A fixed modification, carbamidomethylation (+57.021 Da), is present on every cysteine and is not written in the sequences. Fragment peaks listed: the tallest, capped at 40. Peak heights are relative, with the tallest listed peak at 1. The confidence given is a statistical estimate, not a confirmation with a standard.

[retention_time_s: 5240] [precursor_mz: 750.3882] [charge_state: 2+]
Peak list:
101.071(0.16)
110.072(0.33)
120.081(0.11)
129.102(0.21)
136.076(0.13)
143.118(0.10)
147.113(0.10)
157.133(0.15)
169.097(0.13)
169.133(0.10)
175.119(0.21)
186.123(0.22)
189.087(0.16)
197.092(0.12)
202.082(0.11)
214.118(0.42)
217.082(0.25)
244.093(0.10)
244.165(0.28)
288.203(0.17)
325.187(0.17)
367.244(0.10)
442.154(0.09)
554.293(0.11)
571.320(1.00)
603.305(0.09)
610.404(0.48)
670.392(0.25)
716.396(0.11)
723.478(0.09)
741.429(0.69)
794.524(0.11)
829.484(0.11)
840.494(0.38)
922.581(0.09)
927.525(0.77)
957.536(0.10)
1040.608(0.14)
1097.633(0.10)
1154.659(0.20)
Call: SEEGGLSVAVPGEIR (99%)
Elemental formula: C63H106N18O24
Theoretical neutral mass: 1498.7627 Da
Precursor mass error: -0.6 ppm
Cleavages seen: 11 of 14
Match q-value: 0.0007
From protein: Glutathione hydrolase 1 proenzyme (Ggt1, Q60928)
Protein positions: 124-138
Organism: Mus musculus
Observed mass: 1498.762 Da
Order not shown by the fragments: S1-E2, P11-E13
Labelled peaks:
175.119	y(1)
189.087	a(2)
217.082	b(2)
244.093	internal EGG
288.203	y(2)
325.187	internal AVPG
442.154	b(5)-H2O
554.293	y(5)-NH3
571.320	y(5)
670.392	y(6)
741.429	y(7)
840.494	y(8)
927.525	y(9)
1040.608	y(10)
1097.633	y(11)
1154.659	y(12)

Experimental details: The analysed material came from Mus musculus. Conditions of this sample: genotype: wild type; material: kidney; extract: integral membrane fraction (carbonate-extracted); time: adult. Proteins were subjected to digestion with trypsin.